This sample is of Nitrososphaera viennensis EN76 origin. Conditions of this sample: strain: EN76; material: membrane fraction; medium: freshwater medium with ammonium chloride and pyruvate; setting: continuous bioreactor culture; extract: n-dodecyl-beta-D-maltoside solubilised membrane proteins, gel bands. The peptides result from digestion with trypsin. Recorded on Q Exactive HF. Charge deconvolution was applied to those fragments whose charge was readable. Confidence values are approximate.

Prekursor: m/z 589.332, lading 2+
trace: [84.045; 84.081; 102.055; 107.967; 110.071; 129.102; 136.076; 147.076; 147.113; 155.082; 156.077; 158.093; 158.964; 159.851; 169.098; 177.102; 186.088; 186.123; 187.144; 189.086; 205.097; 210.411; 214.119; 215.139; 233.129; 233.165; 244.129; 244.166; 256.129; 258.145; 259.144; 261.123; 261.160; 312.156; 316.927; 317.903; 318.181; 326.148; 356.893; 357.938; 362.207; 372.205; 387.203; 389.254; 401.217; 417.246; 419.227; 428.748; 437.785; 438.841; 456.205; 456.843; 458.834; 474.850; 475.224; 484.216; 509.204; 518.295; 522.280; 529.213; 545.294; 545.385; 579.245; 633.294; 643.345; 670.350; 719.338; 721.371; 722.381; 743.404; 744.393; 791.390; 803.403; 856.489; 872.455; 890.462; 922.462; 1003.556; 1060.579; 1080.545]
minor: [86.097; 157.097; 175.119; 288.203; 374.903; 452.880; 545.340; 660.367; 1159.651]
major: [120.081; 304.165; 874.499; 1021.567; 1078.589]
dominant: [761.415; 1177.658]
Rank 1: VGFLTDKELR
Posterior probability: 0.99
Chemical formula: C53H88N14O16
Calculated monoisotopic mass: 1176.6503 Da
Bonds covered: 9 of 9
Protein: Small ribosomal subunit protein uS13 (rps13p, A0A060HPB0)
Position in protein: 53-62
Species: Nitrososphaera viennensis
Ions assigned:
- 175.12: y1
- 288.20: y2
- 545.34: y4
- 660.37: y5
- 874.50: y7
- 1021.57: y8
- 1078.59: y9
- 157.10: b2
- 304.17: b3
- 417.25: b4
- 518.30: b5
- 761.42: b7
- 890.46: b8
- 158.09: y1-NH3
- 643.35: y5-NH3
- 856.49: y7-H2O
- 428.75: y7-H2O 2+
- 1060.58: y9-H2O
- 743.40: b7-H2O
- 744.39: b7-NH3
- 372.21: b7-H2O 2+
- 872.46: b8-H2O
- 129.10: a2
- 389.25: a4
- 1177.66: precursor
- 177.10: internal-GF-CO
- 187.14: internal-LT-CO
- 205.10: internal-GF
- 215.14: internal-LT
- 233.17: internal-FL-CO
- 244.13: internal-DK
- 258.15: internal-KE
- 261.16: internal-FL
- 318.18: internal-GFL
- 362.21: internal-FLT
- 419.23: internal-GFLT
- 84.05: imm E-H2O
- 84.08: imm K-NH3
- 86.10: imm L/I
- 102.06: imm E
- 120.08: imm F